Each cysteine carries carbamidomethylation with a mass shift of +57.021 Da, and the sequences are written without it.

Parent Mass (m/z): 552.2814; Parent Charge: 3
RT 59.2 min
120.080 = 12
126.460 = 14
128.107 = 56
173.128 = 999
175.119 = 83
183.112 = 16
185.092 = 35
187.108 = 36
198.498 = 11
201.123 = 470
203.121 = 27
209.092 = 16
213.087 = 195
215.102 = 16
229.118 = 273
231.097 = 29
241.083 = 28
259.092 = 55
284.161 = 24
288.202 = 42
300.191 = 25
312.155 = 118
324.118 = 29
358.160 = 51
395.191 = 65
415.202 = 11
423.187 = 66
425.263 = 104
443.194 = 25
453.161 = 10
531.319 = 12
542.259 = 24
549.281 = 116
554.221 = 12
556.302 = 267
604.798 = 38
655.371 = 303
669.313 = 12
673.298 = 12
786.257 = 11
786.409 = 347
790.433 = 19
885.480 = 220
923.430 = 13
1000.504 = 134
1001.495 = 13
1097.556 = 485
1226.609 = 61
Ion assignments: 173.128 (a(2)), 175.119 (y(1)), 183.112 (b(2)-H2O), 185.092 (internal PD-CO), 187.108 (internal DV-CO), 201.123 (b(2)), 213.087 (internal PD), 215.102 (internal DV), 229.118 (internal VE), 231.097 (internal EE-CO), 241.083 (internal EE-H2O), 259.092 (internal EE), 288.202 (y(2)), 300.191 (b(3)), 312.155 (internal PDV), 358.160 (internal VEE), 425.263 (y(3)), 443.194 (internal PDVM), 549.281 (y(9)²⁺), 556.302 (y(4)), 604.798 (y(10)-H2O²⁺), 655.371 (y(5)), 669.313 (y(11)-H2O²⁺), 786.409 (y(6)), 885.480 (y(7)), 1000.504 (y(8)), 1097.556 (y(9)), 1226.609 (y(10))
Sequences that fit:
  SIVEEPDVMVMHLR: 0.99
PTMs: none | Theoretical neutral mass: 1653.8218 Da | Mass error: +0.3 ppm | Explained intensity: 91% | Cleavages seen: 12 of 13 | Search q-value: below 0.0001 | Protein match: Dihydrolipoamide acetyltransferase component of pyruvate dehydrogenase complex (SMACR_04361, A0A8S9A1K4) | Location: 542-555 | Organism: Sordaria macrospora | Precursor neutral mass: 1653.822 Da | Residues the ladder does not order: S1-I2

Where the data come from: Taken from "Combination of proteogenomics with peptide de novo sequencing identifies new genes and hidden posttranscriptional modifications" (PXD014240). The sample was sourced from Sordaria macrospora. Cleaved with trypsin.